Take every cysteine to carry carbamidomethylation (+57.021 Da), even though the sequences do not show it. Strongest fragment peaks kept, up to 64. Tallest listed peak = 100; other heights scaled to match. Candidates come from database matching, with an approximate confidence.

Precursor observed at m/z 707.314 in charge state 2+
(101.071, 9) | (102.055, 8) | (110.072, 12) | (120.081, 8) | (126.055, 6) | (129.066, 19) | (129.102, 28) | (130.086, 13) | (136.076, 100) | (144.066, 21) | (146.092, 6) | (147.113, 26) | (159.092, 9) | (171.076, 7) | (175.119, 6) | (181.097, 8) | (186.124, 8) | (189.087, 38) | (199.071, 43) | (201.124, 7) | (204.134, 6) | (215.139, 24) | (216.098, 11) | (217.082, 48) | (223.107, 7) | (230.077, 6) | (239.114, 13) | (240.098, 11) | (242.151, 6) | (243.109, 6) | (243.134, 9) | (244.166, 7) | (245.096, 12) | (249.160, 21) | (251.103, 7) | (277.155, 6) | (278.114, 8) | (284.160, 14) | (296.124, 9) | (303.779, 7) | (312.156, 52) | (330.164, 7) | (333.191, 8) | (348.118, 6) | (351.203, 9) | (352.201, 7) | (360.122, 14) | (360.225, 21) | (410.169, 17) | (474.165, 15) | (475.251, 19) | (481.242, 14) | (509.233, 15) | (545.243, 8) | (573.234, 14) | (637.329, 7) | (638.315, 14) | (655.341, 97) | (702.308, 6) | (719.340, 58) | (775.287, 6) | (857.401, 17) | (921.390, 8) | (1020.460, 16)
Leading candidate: DTIYSDPM[+15.9949]DNVK (99%)
Modifications: oxidation on M8 | Intensity explained: 67% | Cleavages seen: 7 of 11 | Residues the ladder does not order: D1-T2, S5-D6, P7-M8, N10-V11
Peaks accounted for:
129.102	y1-H2O
130.086	y1-NH3
136.076	Imm-Y
147.113	y1
189.087	a2
199.071	b2-H2O
215.139	int TI
217.082	b2
223.107	int YS-CO
230.077	int DN
245.096	int PM[+15.9949]
249.160	int IY-CO
251.103	int YS
277.155	int IY
312.156	b3-H2O
330.164	b3
360.122	int DPM[+15.9949]
360.225	y3
474.165	int PM[+15.9949]DN
475.251	y4
573.234	int PM[+15.9949]DNV
655.341	y6-CH4SO
702.308	y6-NH3
719.340	y6
857.401	y8-CH4SO
921.390	y8
1020.460	y9-CH4SO

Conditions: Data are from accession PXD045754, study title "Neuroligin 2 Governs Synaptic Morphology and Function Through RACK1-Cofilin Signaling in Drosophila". The sample is from Drosophila melanogaster. The study asks how Drosophila Neuroligin 2 (DNlg2) controls F-actin assembly at the neuromuscular junction. Mass spectrometry was used to find DNlg2-interacting proteins. One experiment used GFP-Trap pull-down of EGFP-tagged DNlg2 against a GFP-only control. The other used GST pull-downs of the extracellular and intracellular DNlg2 fragments incubated with adult fly head lysate. Pull-down of protein complexes from Drosophila adult head lysates with GFP-Trap agarose or GST antibody plus Protein A/G agarose; trypsin digestion; LC-MS/MS on Q Exactive; searched against UniProt Drosophila proteins. Sample conditions: extract: affinity pull-down. The digesting enzyme was trypsin. Recorded with HCD fragmentation (instrument: Q Exactive).